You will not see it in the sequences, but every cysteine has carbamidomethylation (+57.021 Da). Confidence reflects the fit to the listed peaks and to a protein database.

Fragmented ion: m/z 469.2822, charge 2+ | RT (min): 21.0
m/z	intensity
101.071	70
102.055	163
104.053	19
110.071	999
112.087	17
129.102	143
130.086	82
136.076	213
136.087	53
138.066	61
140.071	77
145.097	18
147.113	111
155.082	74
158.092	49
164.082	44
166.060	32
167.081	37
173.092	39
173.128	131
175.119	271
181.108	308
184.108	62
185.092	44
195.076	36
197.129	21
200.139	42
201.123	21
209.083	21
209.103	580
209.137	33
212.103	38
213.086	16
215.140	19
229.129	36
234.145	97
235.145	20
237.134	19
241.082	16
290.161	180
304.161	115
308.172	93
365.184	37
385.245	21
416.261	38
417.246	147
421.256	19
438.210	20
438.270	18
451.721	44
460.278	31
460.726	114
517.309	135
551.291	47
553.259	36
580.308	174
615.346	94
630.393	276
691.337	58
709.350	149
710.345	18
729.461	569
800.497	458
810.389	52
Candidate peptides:
  HAVITAVAR, probability 99%
PTMs: none
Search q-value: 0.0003
Protein's organism: Bacillus amyloliquefaciens
Observed mass: 936.550 Da
Fragment ions:
H immonium	110.071
R-NH3 immonium	112.087
int TA-CO	145.097
int TA-H2O	155.082
y1-NH3	158.092
int TA	173.092
y1	175.119
a2	181.108
int IT-H2O	197.129
b2	209.103
int IT	215.140
y2-NH3	229.129
b3-H2O	290.161
b3	308.172
int AVIT	385.245
y4	416.261
b4	421.256
precursor-H2O^2+	460.278
y5	517.309
y6	630.393
y7	729.461
y8	800.497

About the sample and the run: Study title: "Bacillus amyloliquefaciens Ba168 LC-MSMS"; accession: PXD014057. The sample is from Bacillus amyloliquefaciens. Recorded for this sample: strain: Ba168 (CGMCC 6462); material: culture supernatant proteins; medium: inorganic nitrogen medium (glucose, ammonium sulfate); time: 72 h; extract: ammonium sulfate precipitate, tryptic digest. Digestion: trypsin. Spectra from Q Exactive.